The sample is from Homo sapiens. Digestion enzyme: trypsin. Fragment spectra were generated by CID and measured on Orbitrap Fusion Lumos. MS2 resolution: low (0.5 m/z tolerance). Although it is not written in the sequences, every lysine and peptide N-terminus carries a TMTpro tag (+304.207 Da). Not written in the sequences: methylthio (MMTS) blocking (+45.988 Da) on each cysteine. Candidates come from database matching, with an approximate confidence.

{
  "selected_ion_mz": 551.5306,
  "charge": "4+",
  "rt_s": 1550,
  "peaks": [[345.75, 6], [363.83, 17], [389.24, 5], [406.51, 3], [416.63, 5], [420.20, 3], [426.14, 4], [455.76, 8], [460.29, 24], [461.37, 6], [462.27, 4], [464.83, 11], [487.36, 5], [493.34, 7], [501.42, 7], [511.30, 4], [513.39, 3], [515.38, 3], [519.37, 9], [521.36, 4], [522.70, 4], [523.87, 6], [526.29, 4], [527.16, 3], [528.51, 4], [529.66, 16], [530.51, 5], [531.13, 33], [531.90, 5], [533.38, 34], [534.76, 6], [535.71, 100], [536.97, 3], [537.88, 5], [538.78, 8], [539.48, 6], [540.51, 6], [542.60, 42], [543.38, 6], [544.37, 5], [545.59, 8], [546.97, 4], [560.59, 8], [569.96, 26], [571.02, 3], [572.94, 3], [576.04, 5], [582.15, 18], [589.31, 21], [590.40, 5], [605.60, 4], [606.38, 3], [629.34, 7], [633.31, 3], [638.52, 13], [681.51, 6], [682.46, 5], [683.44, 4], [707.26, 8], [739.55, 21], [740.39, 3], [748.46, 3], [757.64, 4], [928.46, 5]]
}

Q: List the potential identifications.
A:
1. THM[Oxidation]THHPISDHEATLR, probability 99%

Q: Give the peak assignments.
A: y6²⁺ at 363.83 | y3 at 389.24 | y4 at 460.29 | y4 M+1 at 461.37 | y8²⁺ or b5²⁺ at 464.83 | b6²⁺ at 533.38 | y10²⁺ at 569.96 | b12³⁺ or b7²⁺ at 582.15 | y5 at 589.31 | y5 M+1 at 590.40 | y11²⁺ or b8²⁺ at 638.52 | b10²⁺ at 739.55

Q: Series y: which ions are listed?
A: y3, y4, y5, y6 and y10.

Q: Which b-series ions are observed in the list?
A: b6 and b10.